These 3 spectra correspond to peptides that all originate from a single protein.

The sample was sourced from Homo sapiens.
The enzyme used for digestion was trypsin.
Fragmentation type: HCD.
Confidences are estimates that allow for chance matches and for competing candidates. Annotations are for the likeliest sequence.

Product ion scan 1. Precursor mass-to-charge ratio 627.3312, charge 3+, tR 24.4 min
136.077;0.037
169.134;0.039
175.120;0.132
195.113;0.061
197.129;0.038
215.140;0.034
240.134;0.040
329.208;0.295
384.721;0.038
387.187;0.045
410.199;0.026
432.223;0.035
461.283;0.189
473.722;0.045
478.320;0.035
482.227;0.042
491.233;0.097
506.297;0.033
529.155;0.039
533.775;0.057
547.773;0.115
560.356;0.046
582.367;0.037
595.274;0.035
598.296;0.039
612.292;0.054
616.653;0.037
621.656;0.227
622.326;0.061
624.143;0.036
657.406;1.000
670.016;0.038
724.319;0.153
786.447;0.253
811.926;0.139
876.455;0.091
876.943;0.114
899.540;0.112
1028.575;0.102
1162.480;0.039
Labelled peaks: 175.120 y1 | 461.283 y4 | 560.356 y5 | 657.406 y6 | 329.208 y6²⁺ | 786.447 y7 | 899.540 y8 | 1028.575 y9 | 811.926 y14²⁺ | 876.455 y15²⁺ | 387.187 b3 | 724.319 b6 | 491.233 b8²⁺ | 547.773 b9²⁺ | 612.292 b10²⁺ | 384.721 y7-H2O²⁺ | 240.134 b2-H2O | 482.227 b8-H2O²⁺ | 621.656 precursor-NH3³⁺ | 169.134 int. PV-CO | 197.129 int. PV | 136.077 Imm-Y
Ranked matches:
* KEESSYKEIEPVASKR (high, 99%)

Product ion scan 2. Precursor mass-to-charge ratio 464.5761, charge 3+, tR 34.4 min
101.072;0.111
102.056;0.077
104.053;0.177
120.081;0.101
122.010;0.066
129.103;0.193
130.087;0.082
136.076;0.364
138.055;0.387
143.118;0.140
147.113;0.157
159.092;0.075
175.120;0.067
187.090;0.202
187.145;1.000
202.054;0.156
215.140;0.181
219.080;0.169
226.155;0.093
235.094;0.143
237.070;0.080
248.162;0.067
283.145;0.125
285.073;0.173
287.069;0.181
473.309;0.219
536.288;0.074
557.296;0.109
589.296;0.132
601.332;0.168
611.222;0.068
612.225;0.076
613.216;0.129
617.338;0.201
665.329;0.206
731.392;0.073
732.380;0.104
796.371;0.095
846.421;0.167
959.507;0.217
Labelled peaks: 147.113 y1 | 248.162 y2 | 473.309 y4 | 731.392 y6 | 846.421 y7 | 959.507 y8 | 589.296 y10²⁺ | 215.140 b2 | 129.103 y1-H2O | 130.087 y1-NH3 | 557.296 y10-CH4SO²⁺ | 187.145 a2 | 102.056 Imm-E | 104.053 Imm-M
Ranked matches:
* TLAM(ox)LDEEPKTK (high, 99%)

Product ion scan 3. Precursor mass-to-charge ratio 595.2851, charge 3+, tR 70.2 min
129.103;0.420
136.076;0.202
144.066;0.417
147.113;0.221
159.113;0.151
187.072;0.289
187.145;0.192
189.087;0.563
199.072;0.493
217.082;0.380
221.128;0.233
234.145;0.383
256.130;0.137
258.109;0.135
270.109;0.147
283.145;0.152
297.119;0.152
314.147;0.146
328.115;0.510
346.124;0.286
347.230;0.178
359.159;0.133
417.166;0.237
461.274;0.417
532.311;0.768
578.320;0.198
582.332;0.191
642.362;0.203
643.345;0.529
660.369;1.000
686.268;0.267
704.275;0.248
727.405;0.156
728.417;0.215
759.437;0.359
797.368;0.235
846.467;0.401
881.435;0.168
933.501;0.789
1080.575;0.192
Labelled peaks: 147.113 y1 | 234.145 y2 | 347.230 y3 | 461.274 y4 | 532.311 y5 | 660.369 y6 | 759.437 y7 | 846.467 y8 | 933.501 y9 | 1080.575 y10 | 217.082 b2 | 346.124 b3 | 417.166 b4 | 704.275 b7 | 129.103 y1-H2O | 642.362 y6-H2O | 643.345 y6-NH3 | 199.072 b2-H2O | 328.115 b3-H2O | 686.268 b7-H2O | 189.087 a2 | 187.072 int. GE | 258.109 int. EAG | 314.147 int. QAN | 359.159 int. TEAG
Ranked matches:
* DTEAGETFSSVQANLSK (high, 99%)

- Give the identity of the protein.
  Replication factor C subunit 1 (RFC1, P35251).

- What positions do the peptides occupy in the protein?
  TLAMLDEEPKTK (228-239), DTEAGETFSSVQANLSK (244-260), KEESSYKEIEPVASKR (325-340).

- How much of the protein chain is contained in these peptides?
  Of the 1148 residues in the protein, the peptides cover 45, or 4%.